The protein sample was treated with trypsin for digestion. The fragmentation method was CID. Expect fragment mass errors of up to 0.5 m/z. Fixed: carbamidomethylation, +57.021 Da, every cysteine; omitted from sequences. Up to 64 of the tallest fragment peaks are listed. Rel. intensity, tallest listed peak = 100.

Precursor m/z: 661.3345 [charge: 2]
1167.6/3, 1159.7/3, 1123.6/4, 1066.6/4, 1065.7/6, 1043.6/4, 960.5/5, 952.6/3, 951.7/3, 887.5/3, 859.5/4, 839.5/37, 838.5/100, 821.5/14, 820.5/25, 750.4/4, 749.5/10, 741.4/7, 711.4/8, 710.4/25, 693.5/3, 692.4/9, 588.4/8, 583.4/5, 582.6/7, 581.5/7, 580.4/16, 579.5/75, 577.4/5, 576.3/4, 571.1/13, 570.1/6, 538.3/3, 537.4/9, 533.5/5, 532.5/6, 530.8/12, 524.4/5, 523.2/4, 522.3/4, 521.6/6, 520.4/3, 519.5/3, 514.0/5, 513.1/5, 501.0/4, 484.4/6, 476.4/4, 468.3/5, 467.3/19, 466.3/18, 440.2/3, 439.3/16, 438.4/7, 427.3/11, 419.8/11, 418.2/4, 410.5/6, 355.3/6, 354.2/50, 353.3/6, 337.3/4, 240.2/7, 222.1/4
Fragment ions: 418.2 = y3 | 741.4 = y6 | 838.5 = y7 | 419.8 = y7++ | 951.7 = y8 | 476.4 = y8++ | 1065.7 = y9 | 484.4 = b4 | 530.8 = b9++ | 537.4 = y4-H2O | 820.5 = y7-H2O | 240.2 = b2-NH3 | 353.3 = b3-H2O | 354.2 = b3-NH3 | 466.3 = b4-H2O | 467.3 = b4-NH3 | 749.5 = b7-H2O | 887.5 = b8-NH3 | 1043.6 = b9-NH3 | 579.5 = b10-H2O++ | 588.4 = b10++ or y10-H2O++ | 355.3 = b3-NH3 isotope | 468.3 = b4-NH3 isotope | 821.5 = y7-H2O isotope | 839.5 = y7 isotope | 1066.6 = y9 isotope
Best hit: QQNLPGEHRDK (prob. 99%)
Calculated mass: 1320.6535 Da
From protein: PNPLA domain-containing protein (B9G79_00310, A0A1Z3N3R1)
Position in protein: 327-337
Order not shown by the fragments: G6-H8, D10-K11